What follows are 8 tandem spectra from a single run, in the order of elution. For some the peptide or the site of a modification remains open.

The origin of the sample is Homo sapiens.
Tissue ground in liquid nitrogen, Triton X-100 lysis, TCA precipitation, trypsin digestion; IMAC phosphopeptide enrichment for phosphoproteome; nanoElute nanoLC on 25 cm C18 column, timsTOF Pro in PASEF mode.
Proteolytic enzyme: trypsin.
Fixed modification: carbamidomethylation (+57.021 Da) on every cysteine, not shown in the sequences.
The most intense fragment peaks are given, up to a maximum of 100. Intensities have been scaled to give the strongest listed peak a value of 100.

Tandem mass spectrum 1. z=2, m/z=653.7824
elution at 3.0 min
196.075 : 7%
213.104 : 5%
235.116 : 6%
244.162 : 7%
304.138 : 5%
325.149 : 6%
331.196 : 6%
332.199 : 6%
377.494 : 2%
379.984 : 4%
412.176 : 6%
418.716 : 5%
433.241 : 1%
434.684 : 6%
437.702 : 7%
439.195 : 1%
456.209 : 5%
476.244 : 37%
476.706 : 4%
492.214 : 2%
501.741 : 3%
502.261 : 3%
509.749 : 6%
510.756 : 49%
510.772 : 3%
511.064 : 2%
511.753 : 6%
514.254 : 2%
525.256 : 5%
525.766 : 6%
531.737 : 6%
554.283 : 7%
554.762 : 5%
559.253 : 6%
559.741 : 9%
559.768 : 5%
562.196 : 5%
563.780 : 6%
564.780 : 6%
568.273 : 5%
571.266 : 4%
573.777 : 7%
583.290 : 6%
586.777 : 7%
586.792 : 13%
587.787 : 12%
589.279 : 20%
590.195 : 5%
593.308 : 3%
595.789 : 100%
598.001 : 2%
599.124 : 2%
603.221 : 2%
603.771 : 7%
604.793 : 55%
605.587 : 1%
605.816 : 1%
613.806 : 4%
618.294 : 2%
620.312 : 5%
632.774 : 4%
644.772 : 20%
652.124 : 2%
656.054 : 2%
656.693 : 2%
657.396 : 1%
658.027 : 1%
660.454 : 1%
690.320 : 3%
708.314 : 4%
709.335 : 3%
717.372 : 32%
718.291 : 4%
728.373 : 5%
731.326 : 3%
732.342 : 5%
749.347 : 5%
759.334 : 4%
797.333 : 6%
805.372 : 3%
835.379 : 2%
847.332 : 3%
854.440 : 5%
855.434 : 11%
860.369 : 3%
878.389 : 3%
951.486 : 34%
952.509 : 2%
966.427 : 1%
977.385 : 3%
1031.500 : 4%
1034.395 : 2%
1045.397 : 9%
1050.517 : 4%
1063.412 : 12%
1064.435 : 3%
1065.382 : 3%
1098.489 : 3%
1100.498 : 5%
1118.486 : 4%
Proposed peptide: TSS(ph)PHKEESPK, 99%
PTMs: phosphorylation on S3
Molecular formula: C51H84N15O23P
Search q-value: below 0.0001
Source protein: Poly(A) polymerase alpha (PAPOLA, P51003)
Measured neutral mass: 1305.550 Da
Ion assignments: internal-PH at 235.116, y2 at 244.162, y3 at 331.196, y7-H2O++ at 418.716, y8++ at 476.244, b5-H3PO4 at 492.214, y9-H3PO4++ at 510.756, b10-H3PO4++ at 531.737, y10-H3PO4++ at 554.283, y9++ at 559.741, a5 at 562.196, y5-H2O at 571.266, y5 at 589.279, b5 at 590.195, parent-H3PO4++ at 604.793, b6-H3PO4 at 620.312, parent-H2O++ at 644.772, y6 at 717.372, b6 at 718.291, b7-H3PO4 at 749.347, b7 at 847.332, y7 at 854.440, b8-H3PO4 at 878.389, y8 at 951.486, b9-H2O at 1045.397, b9 at 1063.412, y9 at 1118.486

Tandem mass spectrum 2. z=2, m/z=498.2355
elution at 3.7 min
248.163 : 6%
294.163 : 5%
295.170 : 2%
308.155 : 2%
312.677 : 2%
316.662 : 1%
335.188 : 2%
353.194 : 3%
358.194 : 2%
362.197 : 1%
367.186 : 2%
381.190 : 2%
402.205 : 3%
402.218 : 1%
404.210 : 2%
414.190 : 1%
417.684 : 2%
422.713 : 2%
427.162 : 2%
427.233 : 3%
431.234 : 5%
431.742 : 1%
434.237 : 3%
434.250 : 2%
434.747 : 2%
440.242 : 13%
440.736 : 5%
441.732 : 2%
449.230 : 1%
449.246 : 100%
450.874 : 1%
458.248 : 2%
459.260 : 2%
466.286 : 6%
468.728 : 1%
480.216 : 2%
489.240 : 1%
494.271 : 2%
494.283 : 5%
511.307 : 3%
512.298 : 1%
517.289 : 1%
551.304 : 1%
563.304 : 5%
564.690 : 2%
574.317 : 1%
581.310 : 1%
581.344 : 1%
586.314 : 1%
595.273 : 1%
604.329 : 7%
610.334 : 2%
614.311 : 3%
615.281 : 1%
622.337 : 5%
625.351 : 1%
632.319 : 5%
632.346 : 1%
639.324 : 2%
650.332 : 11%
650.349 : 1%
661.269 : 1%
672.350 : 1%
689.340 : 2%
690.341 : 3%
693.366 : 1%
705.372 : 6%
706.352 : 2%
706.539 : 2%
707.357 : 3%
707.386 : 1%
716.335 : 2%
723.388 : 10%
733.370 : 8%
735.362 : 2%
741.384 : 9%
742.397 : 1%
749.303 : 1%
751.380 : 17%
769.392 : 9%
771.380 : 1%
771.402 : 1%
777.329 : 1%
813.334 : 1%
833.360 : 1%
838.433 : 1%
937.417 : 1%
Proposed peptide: RHSLSS(ph)TK, 60%; RHSLS(ph)STK, 35%
These differ only in where the modification sits.
Source protein: Huntingtin (HTT, P42858)
Measured neutral mass: 994.456 Da
Ion assignments (top candidate): y2 at 248.163, b2 at 294.163, y4-H3PO4 at 404.210, parent-H3PO4++ at 449.246, a4 at 466.286, parent-H2O++ at 489.240, b4 at 494.283, y5-H3PO4 at 517.289, b5-H2O at 563.304, b5 at 581.310, y6-H3PO4 at 604.329, y5 at 615.281, b6-H3PO4 at 650.332, y7-H3PO4 at 741.384, b7-H3PO4 at 751.380

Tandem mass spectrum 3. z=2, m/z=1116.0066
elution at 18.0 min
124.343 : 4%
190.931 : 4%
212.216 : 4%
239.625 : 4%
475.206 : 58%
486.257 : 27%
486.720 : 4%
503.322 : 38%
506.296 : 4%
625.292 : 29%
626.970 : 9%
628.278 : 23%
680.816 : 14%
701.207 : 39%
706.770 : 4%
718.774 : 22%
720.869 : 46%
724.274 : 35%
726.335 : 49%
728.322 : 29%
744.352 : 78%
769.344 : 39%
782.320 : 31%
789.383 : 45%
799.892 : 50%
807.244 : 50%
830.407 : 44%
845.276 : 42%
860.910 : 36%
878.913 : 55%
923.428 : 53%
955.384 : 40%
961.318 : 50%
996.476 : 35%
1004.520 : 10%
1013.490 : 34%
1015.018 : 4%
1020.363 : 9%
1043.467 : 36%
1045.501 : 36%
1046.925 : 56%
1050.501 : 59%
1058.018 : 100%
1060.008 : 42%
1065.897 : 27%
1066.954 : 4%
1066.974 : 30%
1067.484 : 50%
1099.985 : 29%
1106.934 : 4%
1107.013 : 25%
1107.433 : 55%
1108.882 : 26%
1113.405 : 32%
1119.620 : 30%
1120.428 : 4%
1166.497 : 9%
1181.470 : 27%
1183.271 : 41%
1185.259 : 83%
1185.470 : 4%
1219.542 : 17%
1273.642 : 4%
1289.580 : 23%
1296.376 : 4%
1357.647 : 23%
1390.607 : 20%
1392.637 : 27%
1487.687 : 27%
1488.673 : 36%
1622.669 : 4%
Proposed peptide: SNVSSPATPTASSSSSTTPT(ph)RK, 15%; SNVSSPATPTASSSSSTT(ph)PTRK, 15%; SNVSSPATPTASSSSS(ph)TTPTRK, 10%; SNVSSPATPTASSSSST(ph)TPTRK, 5%
These differ only in where the modification sits.
Measured neutral mass: 2229.999 Da
Ion assignments (top candidate): b5 at 475.206, b7-H2O at 625.292, b8-H2O at 726.335, b8 at 744.352, y17++ at 878.913, b11-NH3 at 996.476, b11 at 1013.490, parent-H2O++ at 1107.013, y12 at 1289.580, y13 at 1390.607, y14 at 1487.687

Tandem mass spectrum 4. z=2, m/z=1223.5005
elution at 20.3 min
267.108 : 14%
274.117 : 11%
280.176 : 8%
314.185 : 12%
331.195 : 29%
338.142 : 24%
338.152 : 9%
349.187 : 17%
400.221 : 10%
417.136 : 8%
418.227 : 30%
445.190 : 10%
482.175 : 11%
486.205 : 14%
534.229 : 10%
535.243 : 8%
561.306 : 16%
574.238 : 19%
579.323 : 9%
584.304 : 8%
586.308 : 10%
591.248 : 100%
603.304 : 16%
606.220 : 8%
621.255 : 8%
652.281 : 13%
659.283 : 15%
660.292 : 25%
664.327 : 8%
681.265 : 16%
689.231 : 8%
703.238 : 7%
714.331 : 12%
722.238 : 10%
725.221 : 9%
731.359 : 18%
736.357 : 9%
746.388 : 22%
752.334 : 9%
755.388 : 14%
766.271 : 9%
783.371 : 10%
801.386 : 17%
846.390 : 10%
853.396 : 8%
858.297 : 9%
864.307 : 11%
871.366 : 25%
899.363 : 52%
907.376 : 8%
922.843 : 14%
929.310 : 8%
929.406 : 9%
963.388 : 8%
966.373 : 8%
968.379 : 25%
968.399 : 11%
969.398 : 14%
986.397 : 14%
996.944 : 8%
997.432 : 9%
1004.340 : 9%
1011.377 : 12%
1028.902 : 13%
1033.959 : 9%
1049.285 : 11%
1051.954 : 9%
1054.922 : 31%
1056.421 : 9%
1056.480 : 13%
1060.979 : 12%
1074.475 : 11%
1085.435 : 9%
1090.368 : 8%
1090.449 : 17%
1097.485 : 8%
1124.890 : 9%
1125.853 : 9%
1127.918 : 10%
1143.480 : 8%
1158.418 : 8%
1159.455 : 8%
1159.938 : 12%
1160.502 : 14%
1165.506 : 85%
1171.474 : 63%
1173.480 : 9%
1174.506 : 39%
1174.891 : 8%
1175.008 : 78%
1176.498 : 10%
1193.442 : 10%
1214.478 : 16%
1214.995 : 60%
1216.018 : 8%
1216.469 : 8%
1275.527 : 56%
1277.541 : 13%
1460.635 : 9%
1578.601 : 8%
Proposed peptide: HEAPSS(ph)PISGQPCGDDQNASPSK, 75%; HEAPS(ph)SPISGQPCGDDQNASPSK, 25%
These differ only in where the modification sits.
Source protein: Nuclear receptor corepressor 1 (NCOR1, O75376)
Measured neutral mass: 2444.986 Da
Ion assignments (top candidate): b2 at 267.108, y3 at 331.195, b3 at 338.142, y4-H2O at 400.221, y4 at 418.227, b6-H3PO4 at 591.248, y6 at 603.304, b6 at 689.231, y7-NH3 at 714.331, y7 at 731.359, b8-H3PO4 at 801.386, y8 at 846.390, a8 at 871.366, b8 at 899.363, b9-H2O at 968.379, b9 at 986.397, y20++ at 1054.922, y21++ at 1090.449, a11 at 1143.480, b11 at 1171.474, parent-H3PO4++ at 1174.506, parent-H3PO4++ 13C at 1175.008, parent-H2O++ at 1214.478, parent-NH3++ at 1214.995, y12 at 1275.527, y14 at 1460.635

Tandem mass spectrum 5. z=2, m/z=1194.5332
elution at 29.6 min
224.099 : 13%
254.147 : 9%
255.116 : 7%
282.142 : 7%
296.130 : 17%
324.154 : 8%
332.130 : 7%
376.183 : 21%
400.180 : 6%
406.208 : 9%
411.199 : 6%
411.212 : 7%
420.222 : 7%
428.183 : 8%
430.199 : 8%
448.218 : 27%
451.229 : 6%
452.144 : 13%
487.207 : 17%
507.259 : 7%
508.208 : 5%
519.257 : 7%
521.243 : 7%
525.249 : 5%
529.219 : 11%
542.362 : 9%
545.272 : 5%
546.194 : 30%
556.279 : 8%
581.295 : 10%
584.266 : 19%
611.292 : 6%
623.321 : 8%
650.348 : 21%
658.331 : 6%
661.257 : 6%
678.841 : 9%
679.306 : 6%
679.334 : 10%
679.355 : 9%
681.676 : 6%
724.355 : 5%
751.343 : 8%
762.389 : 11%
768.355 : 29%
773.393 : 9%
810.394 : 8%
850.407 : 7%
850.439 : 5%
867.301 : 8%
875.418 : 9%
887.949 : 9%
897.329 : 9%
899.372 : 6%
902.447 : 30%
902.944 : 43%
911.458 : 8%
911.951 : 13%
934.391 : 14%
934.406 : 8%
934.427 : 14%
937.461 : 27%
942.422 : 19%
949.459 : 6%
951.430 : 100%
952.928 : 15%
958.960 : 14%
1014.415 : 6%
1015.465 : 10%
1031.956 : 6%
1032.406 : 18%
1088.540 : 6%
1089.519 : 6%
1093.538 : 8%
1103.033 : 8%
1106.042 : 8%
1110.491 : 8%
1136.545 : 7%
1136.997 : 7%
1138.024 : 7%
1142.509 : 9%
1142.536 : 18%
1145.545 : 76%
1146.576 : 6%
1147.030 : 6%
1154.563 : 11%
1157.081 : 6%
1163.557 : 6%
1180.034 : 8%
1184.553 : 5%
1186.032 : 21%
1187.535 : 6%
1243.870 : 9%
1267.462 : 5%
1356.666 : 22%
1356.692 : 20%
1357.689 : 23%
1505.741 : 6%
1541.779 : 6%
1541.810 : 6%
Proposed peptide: DKDQPPSPS(ph)PPPQSEALSSTSR, 85%
PTMs: phosphorylation on S9
Molecular formula: C96H155N28O41P
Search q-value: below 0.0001
Source protein: Vacuolar fusion protein MON1 homolog B (MON1B, Q7L1V2)
Measured neutral mass: 2387.052 Da
Ion assignments: internal-PPPQ at 420.222, b4 at 487.207, internal-PPPQS at 507.259, y5-H2O at 519.257, internal-PPSPS(ph) at 546.194, b5 at 584.266, y6 at 650.348, y13++ at 678.841, b7 at 768.355, y8 at 850.439, y18-H3PO4++ at 902.447, y18-H3PO4++ 13C at 902.944, b9-H3PO4 at 934.427, y9 at 937.461, y18-H2O++ at 942.422, y18++ at 951.430, y19++ at 1015.465, b9 at 1032.406, parent-H3PO4++ at 1145.545, parent-NH3++ at 1186.032, y13 at 1356.666

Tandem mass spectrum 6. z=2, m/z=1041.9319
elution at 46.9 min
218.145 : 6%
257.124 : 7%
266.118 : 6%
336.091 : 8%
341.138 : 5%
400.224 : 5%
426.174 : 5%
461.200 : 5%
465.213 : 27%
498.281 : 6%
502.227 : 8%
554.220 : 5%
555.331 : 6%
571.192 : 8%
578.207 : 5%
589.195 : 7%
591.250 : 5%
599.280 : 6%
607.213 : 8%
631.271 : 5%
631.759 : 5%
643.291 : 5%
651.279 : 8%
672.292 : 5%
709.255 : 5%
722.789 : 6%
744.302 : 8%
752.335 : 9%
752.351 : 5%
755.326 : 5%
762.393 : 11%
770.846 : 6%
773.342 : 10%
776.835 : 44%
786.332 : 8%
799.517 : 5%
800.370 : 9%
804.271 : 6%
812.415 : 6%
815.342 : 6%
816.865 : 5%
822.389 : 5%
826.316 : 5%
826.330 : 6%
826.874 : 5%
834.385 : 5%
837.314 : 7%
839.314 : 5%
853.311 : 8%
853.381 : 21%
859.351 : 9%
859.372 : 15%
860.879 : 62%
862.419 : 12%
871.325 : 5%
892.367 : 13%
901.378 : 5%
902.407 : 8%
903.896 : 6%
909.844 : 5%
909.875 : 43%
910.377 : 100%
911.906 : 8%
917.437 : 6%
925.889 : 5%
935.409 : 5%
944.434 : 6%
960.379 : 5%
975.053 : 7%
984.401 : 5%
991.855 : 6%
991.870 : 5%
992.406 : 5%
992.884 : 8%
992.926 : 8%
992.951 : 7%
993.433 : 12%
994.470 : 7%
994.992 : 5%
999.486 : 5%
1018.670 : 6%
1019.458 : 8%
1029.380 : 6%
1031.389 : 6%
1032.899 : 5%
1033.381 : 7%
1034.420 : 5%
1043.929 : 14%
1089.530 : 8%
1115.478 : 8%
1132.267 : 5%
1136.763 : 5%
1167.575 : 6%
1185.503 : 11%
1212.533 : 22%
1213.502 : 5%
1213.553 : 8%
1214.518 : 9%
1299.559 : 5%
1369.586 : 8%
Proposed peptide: YTPAS(ph)PSSPDFTTWSCAK, 90%
PTMs: phosphorylation on S5
Molecular formula: C89H128N21O33PS
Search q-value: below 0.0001
Source protein: Calpain-15 (CAPN15, O75808)
Measured neutral mass: 2081.849 Da
Ion assignments: internal-PAS(ph) at 336.091, internal-PDFT at 461.200, y4 at 465.213, b5-H3PO4 at 502.227, b6-H3PO4 at 599.280, internal-PAS(ph)PSS at 607.213, internal-PSSPDF at 631.271, y6 at 752.335, b8-H3PO4 at 773.342, y14-H3PO4++ at 776.835, b8-H2O at 853.311, y7 at 853.381, y16-H3PO4++ at 860.879, b8 at 871.325, y16++ at 909.875, y17++ at 960.379, parent-H3PO4++ at 992.951, y9 at 1115.478, y10 at 1212.533, y11 at 1299.559, y12-NH3 at 1369.586

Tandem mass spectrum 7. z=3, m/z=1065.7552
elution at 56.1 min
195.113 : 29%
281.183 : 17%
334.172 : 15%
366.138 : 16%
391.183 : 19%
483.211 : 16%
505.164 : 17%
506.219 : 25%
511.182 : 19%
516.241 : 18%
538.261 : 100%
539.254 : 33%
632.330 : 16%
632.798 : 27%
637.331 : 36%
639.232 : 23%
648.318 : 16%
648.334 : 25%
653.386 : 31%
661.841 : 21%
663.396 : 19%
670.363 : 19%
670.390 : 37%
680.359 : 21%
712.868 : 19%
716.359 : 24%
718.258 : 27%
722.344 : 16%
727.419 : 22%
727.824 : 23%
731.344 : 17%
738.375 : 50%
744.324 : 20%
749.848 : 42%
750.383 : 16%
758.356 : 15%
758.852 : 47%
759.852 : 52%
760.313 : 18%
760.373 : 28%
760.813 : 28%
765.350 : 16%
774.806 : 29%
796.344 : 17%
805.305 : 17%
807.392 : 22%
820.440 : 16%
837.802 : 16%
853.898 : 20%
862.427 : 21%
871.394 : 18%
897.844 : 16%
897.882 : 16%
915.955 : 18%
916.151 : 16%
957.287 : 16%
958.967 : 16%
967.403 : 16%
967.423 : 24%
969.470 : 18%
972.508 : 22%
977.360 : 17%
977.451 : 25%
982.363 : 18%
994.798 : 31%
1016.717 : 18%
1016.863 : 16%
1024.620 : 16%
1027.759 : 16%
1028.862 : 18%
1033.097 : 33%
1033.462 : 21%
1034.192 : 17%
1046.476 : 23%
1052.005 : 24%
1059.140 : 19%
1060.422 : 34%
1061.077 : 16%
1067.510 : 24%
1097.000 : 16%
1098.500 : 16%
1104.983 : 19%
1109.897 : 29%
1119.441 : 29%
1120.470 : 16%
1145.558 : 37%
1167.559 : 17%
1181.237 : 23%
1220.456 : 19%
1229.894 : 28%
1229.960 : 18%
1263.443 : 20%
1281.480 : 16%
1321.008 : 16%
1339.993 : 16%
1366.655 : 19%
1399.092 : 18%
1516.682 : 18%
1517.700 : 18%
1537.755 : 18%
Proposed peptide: YGLLANTEDPTEM(ox)AS(ph)LDS(ph)DEETVFESR, 80%; YGLLANTEDPT(ph)EM(ox)ASLDS(ph)DEETVFESR, 5%
These differ only in where the modification sits.
Source protein: Protein FAM174C (FAM174C, Q9BVV8)
Measured neutral mass: 3194.244 Da
Ion assignments (top candidate): b3 at 334.172, y4 at 538.261, b6 at 632.330, y5 at 637.331, b7-NH3 at 716.359, y6 at 738.375, b8 at 862.427, b9 at 977.451, parent-H3PO4+++ at 1033.097, y18++ at 1109.897

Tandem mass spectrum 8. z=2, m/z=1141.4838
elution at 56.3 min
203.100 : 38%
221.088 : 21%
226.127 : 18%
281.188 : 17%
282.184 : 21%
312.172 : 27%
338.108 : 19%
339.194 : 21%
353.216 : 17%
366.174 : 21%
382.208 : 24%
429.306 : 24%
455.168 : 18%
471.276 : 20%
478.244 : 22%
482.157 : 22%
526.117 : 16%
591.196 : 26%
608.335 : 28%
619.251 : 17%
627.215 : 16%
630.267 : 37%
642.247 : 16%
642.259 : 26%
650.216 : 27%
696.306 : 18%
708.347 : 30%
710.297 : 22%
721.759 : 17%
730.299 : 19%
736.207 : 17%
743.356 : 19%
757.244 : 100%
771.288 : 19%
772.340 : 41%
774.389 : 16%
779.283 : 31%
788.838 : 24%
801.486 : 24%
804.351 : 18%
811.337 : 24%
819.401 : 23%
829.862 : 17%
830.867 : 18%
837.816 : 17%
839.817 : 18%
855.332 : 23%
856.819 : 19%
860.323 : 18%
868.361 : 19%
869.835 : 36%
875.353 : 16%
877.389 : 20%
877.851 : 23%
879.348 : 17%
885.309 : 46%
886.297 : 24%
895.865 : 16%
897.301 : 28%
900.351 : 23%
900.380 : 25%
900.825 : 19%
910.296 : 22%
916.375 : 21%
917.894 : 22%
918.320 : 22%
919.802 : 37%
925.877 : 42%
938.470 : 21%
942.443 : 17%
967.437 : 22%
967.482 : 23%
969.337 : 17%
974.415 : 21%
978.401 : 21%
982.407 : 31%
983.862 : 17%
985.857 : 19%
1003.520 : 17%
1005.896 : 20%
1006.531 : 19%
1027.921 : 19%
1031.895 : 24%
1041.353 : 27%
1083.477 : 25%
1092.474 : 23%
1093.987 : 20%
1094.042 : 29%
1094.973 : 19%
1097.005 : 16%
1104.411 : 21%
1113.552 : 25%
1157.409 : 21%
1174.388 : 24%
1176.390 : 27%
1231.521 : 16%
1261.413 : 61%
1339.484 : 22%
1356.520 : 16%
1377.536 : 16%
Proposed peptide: RS(ph)SSSGDQSSDSLNS(ph)PTLLAL, 40%; RSSSS(ph)GDQSSDSLNS(ph)PTLLAL, 20%; RSSS(ph)SGDQSSDSLNS(ph)PTLLAL, 15%; RSS(ph)SSGDQSSDSLNS(ph)PTLLAL, 10%
These differ only in where the modification sits.
Source protein: Fos-related antigen 2 (FOSL2, P15408)
Measured neutral mass: 2280.953 Da
Ion assignments (top candidate): b2-H3PO4 at 226.127, y4 at 429.306, b7 at 757.244, b15-H3PO4++ at 779.283, b8 at 885.309, b17-H2O++ at 918.320, b18++ at 983.862, y9-H2O at 1003.520, b19-NH3++ at 1031.895, b10-H2O at 1041.353, parent-H3PO4++ at 1092.474, b11 at 1174.388, b12 at 1261.413, b13-H2O at 1356.520